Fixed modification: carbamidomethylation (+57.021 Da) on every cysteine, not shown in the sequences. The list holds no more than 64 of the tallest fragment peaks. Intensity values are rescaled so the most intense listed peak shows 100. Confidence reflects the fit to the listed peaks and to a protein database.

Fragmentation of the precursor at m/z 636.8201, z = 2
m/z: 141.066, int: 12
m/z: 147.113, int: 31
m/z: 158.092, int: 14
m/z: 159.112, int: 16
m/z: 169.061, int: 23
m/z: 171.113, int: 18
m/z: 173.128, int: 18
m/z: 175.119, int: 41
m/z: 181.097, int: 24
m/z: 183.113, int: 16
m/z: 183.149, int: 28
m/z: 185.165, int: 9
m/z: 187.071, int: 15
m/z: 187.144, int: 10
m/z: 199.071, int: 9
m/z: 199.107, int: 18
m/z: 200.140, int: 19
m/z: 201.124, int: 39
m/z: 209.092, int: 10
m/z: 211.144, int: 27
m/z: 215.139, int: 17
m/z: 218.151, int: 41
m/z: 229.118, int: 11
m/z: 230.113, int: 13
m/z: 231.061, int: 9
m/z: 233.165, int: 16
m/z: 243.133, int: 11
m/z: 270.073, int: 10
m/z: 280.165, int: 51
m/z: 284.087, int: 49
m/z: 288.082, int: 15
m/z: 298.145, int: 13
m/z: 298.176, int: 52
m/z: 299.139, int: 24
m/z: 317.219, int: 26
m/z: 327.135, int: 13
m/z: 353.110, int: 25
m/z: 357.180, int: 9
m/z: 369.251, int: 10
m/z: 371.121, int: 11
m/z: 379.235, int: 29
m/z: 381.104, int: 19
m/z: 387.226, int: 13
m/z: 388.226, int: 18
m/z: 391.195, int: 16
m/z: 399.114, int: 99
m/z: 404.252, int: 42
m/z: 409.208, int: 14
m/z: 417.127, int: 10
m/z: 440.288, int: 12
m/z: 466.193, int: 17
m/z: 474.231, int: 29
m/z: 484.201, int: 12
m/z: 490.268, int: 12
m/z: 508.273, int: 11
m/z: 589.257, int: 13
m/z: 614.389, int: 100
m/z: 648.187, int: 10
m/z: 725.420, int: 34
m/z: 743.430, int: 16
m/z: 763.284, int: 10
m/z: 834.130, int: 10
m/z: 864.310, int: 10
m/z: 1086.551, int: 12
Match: EGDDLEPLSVAK (prob. 99%)
Modifications: none
Chemical formula: C54H89N13O22
Mass error: +0.9 ppm
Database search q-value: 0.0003
Taxon: Madurella mycetomatis
Order not shown by the fragments: E1-G2, P7-L8
Interpreted peaks:
m/z: 141.066, int: 12, assignment: n/a
m/z: 147.113, int: 31, assignment: y1
m/z: 158.092, int: 14, assignment: n/a
m/z: 159.112, int: 16, assignment: n/a
m/z: 169.061, int: 23, assignment: b2-H2O
m/z: 171.113, int: 18, assignment: n/a
m/z: 173.128, int: 18, assignment: n/a
m/z: 175.119, int: 41, assignment: n/a
m/z: 181.097, int: 24, assignment: n/a
m/z: 183.113, int: 16, assignment: n/a
m/z: 183.149, int: 28, assignment: n/a
m/z: 185.165, int: 9, assignment: n/a
m/z: 187.071, int: 15, assignment: b2
m/z: 187.144, int: 10, assignment: n/a
m/z: 199.071, int: 9, assignment: n/a
m/z: 199.107, int: 18, assignment: n/a
m/z: 200.140, int: 19, assignment: y2-H2O
m/z: 201.124, int: 39, assignment: y2-NH3
m/z: 209.092, int: 10, assignment: n/a
m/z: 211.144, int: 27, assignment: n/a
m/z: 215.139, int: 17, assignment: n/a
m/z: 218.151, int: 41, assignment: y2
m/z: 229.118, int: 11, assignment: n/a
m/z: 230.113, int: 13, assignment: n/a
m/z: 231.061, int: 9, assignment: n/a
m/z: 233.165, int: 16, assignment: n/a
m/z: 243.133, int: 11, assignment: n/a
m/z: 270.073, int: 10, assignment: n/a
m/z: 280.165, int: 51, assignment: int. PLS-H2O
m/z: 284.087, int: 49, assignment: b3-H2O
m/z: 288.082, int: 15, assignment: int. GDD
m/z: 298.145, int: 13, assignment: n/a
m/z: 298.176, int: 52, assignment: int. PLS
m/z: 299.139, int: 24, assignment: n/a
m/z: 317.219, int: 26, assignment: y3
m/z: 327.135, int: 13, assignment: n/a
m/z: 353.110, int: 25, assignment: n/a
m/z: 357.180, int: 9, assignment: n/a
m/z: 369.251, int: 10, assignment: n/a
m/z: 371.121, int: 11, assignment: n/a
m/z: 379.235, int: 29, assignment: n/a
m/z: 381.104, int: 19, assignment: n/a
m/z: 387.226, int: 13, assignment: y4-NH3
m/z: 388.226, int: 18, assignment: n/a
m/z: 391.195, int: 16, assignment: n/a
m/z: 399.114, int: 99, assignment: b4-H2O
m/z: 404.252, int: 42, assignment: y4
m/z: 409.208, int: 14, assignment: n/a
m/z: 417.127, int: 10, assignment: b4
m/z: 440.288, int: 12, assignment: n/a
m/z: 466.193, int: 17, assignment: n/a
m/z: 474.231, int: 29, assignment: n/a
m/z: 484.201, int: 12, assignment: n/a
m/z: 490.268, int: 12, assignment: n/a
m/z: 508.273, int: 11, assignment: n/a
m/z: 589.257, int: 13, assignment: n/a
m/z: 614.389, int: 100, assignment: y6
m/z: 648.187, int: 10, assignment: n/a
m/z: 725.420, int: 34, assignment: y7-H2O
m/z: 743.430, int: 16, assignment: y7
m/z: 763.284, int: 10, assignment: n/a
m/z: 834.130, int: 10, assignment: n/a
m/z: 864.310, int: 10, assignment: n/a
m/z: 1086.551, int: 12, assignment: n/a

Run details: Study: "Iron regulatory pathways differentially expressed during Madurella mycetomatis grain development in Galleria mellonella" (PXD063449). The sample derives from Madurella mycetomatis. Conditions of this sample: strain: MM55; material: mycelia; treatment: iron limitation; time: 7 days; medium: iron-deplete yeast nitrogen base with glucose and glutamine, pH 6.5; extract: SDS lysate, FASP tryptic digest. The protein sample was treated with trypsin for digestion. The measurements used Q Exactive as the mass spectrometer and HCD for fragmentation.